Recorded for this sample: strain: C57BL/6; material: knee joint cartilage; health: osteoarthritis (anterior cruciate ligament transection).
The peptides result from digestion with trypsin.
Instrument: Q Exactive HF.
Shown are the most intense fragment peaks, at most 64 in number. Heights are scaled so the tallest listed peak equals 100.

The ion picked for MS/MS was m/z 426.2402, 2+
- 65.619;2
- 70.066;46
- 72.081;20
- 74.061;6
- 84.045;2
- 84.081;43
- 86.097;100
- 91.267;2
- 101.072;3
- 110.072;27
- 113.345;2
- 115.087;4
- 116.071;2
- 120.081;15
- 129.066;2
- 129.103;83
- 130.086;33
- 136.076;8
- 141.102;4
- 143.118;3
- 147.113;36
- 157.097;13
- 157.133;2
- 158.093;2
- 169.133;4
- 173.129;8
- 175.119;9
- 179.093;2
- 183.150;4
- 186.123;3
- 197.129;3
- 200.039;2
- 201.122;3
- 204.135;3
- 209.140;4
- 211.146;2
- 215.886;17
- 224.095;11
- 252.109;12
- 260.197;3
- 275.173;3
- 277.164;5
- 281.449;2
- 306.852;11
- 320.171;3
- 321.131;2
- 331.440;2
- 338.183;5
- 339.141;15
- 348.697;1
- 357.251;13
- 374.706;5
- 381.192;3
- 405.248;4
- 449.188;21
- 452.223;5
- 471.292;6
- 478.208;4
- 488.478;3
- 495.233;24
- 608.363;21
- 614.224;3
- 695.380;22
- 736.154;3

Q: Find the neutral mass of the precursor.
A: 850.466 Da, calculated as (m/z − 1.00728) × 2.

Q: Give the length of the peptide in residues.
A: Residues: 7.

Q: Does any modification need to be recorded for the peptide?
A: Yes, the following: carbamylation on the N-terminus.

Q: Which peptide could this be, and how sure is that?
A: [Carbamyl]-LSHNPLK (85%)

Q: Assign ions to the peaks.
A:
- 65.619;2 none
- 70.066;46 Imm-P
- 72.081;20 none
- 74.061;6 none
- 84.045;2 none
- 84.081;43 Imm-K-NH3
- 86.097;100 Imm-L/I
- 91.267;2 none
- 101.072;3 none
- 110.072;27 Imm-H
- 113.345;2 none
- 115.087;4 none
- 116.071;2 none
- 120.081;15 none
- 129.066;2 none
- 129.103;83 a1+
- 130.086;33 y1-NH3+
- 136.076;8 none
- 141.102;4 none
- 143.118;3 none
- 147.113;36 y1+
- 157.097;13 b1+
- 157.133;2 none
- 158.093;2 none
- 169.133;4 none
- 173.129;8 none
- 175.119;9 none
- 179.093;2 none
- 183.150;4 internal PL-CO
- 186.123;3 none
- 197.129;3 none
- 200.039;2 none
- 201.122;3 none
- 204.135;3 none
- 209.140;4 none
- 211.146;2 internal PL
- 215.886;17 none
- 224.095;11 none
- 252.109;12 internal HN
- 260.197;3 y2+
- 275.173;3 none
- 277.164;5 none
- 281.449;2 none
- 306.852;11 none
- 320.171;3 none
- 321.131;2 internal SHN-H2O
- 331.440;2 none
- 338.183;5 none
- 339.141;15 internal SHN
- 348.697;1 none
- 357.251;13 y3+
- 374.706;5 none
- 381.192;3 b3+
- 405.248;4 none
- 449.188;21 none
- 452.223;5 none
- 471.292;6 y4+
- 478.208;4 b4-NH3+
- 488.478;3 none
- 495.233;24 b4+
- 608.363;21 none
- 614.224;3 none
- 695.380;22 y6+
- 736.154;3 none

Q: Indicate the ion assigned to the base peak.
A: That peak, m/z 86.097, is Imm-L/I: the immonium ion of leucine or isoleucine.

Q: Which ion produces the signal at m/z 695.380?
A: m/z: 695.380 | Ion: y6+ | Description: the last 6 residues (SHNPLK), charge 1+